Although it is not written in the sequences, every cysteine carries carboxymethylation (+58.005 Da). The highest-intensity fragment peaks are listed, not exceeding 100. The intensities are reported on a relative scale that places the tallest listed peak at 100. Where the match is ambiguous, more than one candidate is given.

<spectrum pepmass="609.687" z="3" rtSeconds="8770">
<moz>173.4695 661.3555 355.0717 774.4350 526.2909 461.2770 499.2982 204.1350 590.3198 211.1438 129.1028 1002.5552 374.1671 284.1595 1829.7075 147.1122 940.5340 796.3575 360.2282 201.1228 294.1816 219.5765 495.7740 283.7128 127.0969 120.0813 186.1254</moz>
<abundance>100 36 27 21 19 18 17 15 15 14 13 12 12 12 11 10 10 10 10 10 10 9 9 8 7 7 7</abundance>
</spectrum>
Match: LSTLPITVDILAETGVGK (prob. 99%)
Mods: none
Elemental formula: C82H143N19O27
Monoisotopic mass: 1826.0401 Da
Explained intensity: 47%
Bond coverage: 10 of 17
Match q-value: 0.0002
Order not fixed by the main ion series: L1-S2, T3-V8, G15-V16
Explained peaks: y1 at 147.1122; y2 at 204.1350; y4 at 360.2282; y5 at 461.2770; y6 at 590.3198; y7 at 661.3555; y8 at 774.4350; y10 at 1002.5552; b2 at 201.1228; b9 at 940.5340; y1-H2O at 129.1028; y2-H2O at 186.1254; b3-H2O at 284.1595; int(PITVD) at 526.2909

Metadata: The specimen is from Homo sapiens. Proteolytic enzyme: trypsin. Measurements were performed with Orbitrap Fusion as the instrument.